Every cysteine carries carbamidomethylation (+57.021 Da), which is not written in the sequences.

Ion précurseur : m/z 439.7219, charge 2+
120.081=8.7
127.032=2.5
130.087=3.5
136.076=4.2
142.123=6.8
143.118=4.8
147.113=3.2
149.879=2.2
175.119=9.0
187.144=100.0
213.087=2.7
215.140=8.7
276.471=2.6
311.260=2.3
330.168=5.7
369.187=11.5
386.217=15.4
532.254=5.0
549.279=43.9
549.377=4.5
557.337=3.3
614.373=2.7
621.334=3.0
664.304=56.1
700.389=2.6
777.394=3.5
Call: TIDYPNR, 99%
Modified residues: none | Molecular formula: C38H59N11O13 | Calculated mass: 877.4294 Da | Precursor error: -0.2 ppm | Share of listed intensity explained: 83% | Bond coverage: 5 of 6 | Source protein: Low-density lipoprotein receptor-related protein 2 (LRP2, P98164) | Cleavage: one end was not made by the enzyme | Order not shown by the fragments: P5-N6
Fragment matches: 175.119 [y1], 386.217 [y3], 549.279 [y4], 664.304 [y5], 777.394 [y6], 215.140 [b2], 330.168 [b3], 369.187 [y3-NH3], 532.254 [y4-NH3], 187.144 [a2], 136.076 [imm(Y)]

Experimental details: Organism(s): Homo sapiens. Sample details: material: laser-microdissected kidney biopsy tissue (FFPE); clinical group: idiopathic nephrotic syndrome. The protease used was trypsin. Setup: Orbitrap Exploris 480, HCD.